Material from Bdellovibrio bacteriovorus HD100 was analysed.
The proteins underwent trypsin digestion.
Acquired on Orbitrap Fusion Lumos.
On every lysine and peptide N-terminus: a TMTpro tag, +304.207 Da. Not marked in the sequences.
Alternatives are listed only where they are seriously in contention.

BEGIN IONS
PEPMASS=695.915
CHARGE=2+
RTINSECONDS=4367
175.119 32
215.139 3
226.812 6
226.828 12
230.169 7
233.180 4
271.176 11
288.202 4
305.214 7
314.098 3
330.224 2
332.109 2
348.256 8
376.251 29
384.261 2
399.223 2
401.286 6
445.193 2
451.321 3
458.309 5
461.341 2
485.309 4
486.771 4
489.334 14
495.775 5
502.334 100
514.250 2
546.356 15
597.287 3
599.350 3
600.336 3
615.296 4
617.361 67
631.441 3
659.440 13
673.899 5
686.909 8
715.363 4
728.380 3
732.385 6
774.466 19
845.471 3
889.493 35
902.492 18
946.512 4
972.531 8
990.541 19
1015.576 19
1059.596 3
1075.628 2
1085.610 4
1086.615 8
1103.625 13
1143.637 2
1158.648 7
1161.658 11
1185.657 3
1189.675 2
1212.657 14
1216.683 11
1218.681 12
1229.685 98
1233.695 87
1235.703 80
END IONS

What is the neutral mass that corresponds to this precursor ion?
The m/z less the proton mass (1.00728), all multiplied by 2, is 1389.815 Da.

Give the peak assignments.
y1 +R = 175.12, y2 +I = 288.20, y3 +L = 401.29, y4 +T = 502.33, y5 +D = 617.36, y6 +D = 732.39, y7 +I = 845.47, y8 +G = 902.49, y9 +L = 1015.58, b1 +A = 376.25, b2 +L = 489.33, b3 +G = 546.36, b4 +I = 659.44, b5 +D = 774.47, b6 +D = 889.49, b7 +T = 990.54, b8 +L = 1103.63, y2-NH3 = 271.18, y3-NH3 = 384.26, y4-NH3 = 485.31, y5-H2O = 599.35, y5-NH3 = 600.34, y6-NH3 = 715.36, b7-H2O = 972.53, b8-H2O = 1085.61, a1 = 348.26, a2 = 461.34, a4 = 631.44, a8 = 1075.63, precursor-H2O++ = 686.91, int(TL) = 215.14, int(DDT-H2O) = 314.10, int(DDT) = 332.11, int(LGID) = 399.22, int(IDDT) = 445.19, tag ion = 305.21

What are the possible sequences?
ALGIDDTLIR, very high

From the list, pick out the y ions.
y1, y2, y3, y4, y5, y6, y7, y8 and y9.

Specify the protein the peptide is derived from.
Cystathionine gamma-lyase (metB, Q6MGX4), residues 356 to 365.

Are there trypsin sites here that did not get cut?
Zero missed sites.

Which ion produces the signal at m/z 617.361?
m/z 617.361, ion y5, the last 5 residues (DTLIR), charge 1+.